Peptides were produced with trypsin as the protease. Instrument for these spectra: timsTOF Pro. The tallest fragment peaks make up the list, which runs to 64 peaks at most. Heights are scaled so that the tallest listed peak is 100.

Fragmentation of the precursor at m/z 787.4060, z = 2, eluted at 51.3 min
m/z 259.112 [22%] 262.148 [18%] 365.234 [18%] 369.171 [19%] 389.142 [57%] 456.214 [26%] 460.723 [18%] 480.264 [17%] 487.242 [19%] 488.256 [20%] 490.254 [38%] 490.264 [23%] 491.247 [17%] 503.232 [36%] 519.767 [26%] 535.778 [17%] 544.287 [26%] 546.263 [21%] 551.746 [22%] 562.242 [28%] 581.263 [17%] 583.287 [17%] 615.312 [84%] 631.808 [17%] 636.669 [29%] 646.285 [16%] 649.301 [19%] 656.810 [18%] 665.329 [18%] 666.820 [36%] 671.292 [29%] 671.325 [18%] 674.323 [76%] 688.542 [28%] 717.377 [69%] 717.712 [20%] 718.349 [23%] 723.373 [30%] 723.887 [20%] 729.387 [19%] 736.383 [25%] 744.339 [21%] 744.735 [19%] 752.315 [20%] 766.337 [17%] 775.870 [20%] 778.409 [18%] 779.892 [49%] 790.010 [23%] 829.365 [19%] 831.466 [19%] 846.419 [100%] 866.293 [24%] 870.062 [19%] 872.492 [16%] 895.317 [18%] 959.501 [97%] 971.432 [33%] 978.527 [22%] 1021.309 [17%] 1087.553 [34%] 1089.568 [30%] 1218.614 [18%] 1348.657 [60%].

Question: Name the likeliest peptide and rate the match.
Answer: IIMEQIENLEVSR
Confidence: near certain

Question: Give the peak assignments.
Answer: {"846.419": "y7", "959.501": "y8", "615.312": "b5", "674.323": "y11^2", "717.377": "y6", "389.142": "int. MEQ", "1087.553": "y9", "544.287": "y9^2", "490.264": "y4", "262.148": "y2", "778.409": "prec-H2O^2", "665.329": "y11-H2O^2", "535.778": "y9-NH3^2", "480.264": "y8^2"}

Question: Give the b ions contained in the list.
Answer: b5.